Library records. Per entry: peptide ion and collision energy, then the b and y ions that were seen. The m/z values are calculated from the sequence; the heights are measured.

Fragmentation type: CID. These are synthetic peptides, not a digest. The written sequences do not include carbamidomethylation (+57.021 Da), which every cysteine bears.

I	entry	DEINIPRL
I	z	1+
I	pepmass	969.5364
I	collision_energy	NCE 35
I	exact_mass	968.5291
288.203; 1 y2
358.161; 2 b3
385.256; 6 y3
472.204; 6 b4
498.340; 3 y4
585.288; 4 b5
612.383; 8 y5
682.341; 1 b6
725.467; 51 y6
838.442; 8 b7
854.509; 100 y7
END

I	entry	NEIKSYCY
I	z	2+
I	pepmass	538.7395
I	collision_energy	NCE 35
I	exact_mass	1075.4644
182.081; 23 y1
243.140; 1 b4++
244.093; 40 b2
342.112; 18 y2
357.177; 41 b3
368.187; 2 b6++
417.197; 2 y6++
448.203; 50 b7++
485.272; 4 b4
505.175; 4 y3
572.304; 3 b5
592.207; 7 y4
720.302; 55 y5
735.367; 13 b6
833.386; 100 y6
895.398; 49 b7
962.429; 1 y7
END

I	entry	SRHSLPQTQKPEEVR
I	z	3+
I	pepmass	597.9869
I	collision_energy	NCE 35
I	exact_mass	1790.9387
175.119; 2 y1
191.103; 1 b3++
202.119; 1 y3++
244.140; 5 b2
274.187; 41 y2
291.161; 1 b5++
315.166; 3 y5++
339.688; 3 b6++
379.214; 3 y6++
381.199; 3 b3
403.717; 11 b7++
443.243; 1 y7++
454.241; 4 b8++
468.231; 6 b4
493.767; 5 y8++
518.270; 9 b9++
532.273; 5 y4
581.315; 89 b5
582.318; 34 b10++
606.323; 8 y10++
629.325; 100 y5
662.865; 2 y11++
678.368; 3 b6
695.365; 6 b12++
706.381; 4 y12++
757.420; 22 y6
759.887; 68 b13++
774.910; 16 y13++
806.427; 14 b7
809.421; 8 b14++
885.479; 8 y7
907.474; 5 b8
986.527; 9 y8
1035.533; 12 b9
1114.585; 1 y9
1163.628; 3 b10
1211.638; 1 y10
1324.722; 1 y11
END

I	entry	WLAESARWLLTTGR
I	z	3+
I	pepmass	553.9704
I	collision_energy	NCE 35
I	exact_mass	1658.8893
167.098; 1 y3++
175.119; 1 y1
232.140; 1 y2
274.164; 1 y5++
300.171; 9 b2
333.188; 2 y3
371.208; 2 b3
434.236; 10 y4
500.250; 4 b4
500.754; 4 b8++
501.796; 4 y8++
537.314; 7 y9++
547.320; 20 y5
580.830; 7 y10++
587.282; 1 b5
613.838; 3 b10++
645.352; 12 y11++
658.320; 1 b6
660.404; 2 y6
664.362; 2 b11++
680.870; 100 y12++
714.885; 11 b12++
737.412; 10 y13++
743.396; 8 b13++
814.421; 1 b7
846.483; 2 y7
1000.500; 1 b8
1002.584; 1 y8
1113.584; 1 b9
END